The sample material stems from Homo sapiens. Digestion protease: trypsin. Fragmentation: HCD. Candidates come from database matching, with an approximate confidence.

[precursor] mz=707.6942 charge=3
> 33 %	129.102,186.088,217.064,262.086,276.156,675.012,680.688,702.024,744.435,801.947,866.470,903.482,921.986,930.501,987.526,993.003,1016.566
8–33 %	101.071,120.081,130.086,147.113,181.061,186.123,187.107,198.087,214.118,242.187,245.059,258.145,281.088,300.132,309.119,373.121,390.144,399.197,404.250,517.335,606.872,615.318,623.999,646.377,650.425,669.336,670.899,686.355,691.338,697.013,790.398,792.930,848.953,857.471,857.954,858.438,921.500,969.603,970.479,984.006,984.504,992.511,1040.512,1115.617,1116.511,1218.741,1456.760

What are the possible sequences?
M[+15.9949]NQEDFQSRPILELKEK
Assignment confidence: near certain, 99%

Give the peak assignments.
147.11  y1
276.16  y2
404.25  y3
517.34  y4
646.38  y5
969.60  y8
606.87  y10^2
670.90  y11^2
744.44  y12^2
801.95  y13^2
866.47  y14^2
930.50  y15^2
987.53  y16^2
262.09  b2
390.14  b3
129.10  y1-H2O
130.09  y1-NH3
258.15  y2-H2O
857.47  y14-H2O^2
857.95  y14-NH3^2
921.50  y15-H2O^2
921.99  y15-NH3^2
198.09  b2-CH4SO
245.06  b2-NH3
373.12  b3-NH3
702.02  precursor-NH3^3
242.19  LK internal
101.07  imm. Q
120.08  imm. F

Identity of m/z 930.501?
Ion y15^2 is the peak at m/z 930.501: the last 15 residues (QEDFQSRPILELKEK), charge 2+.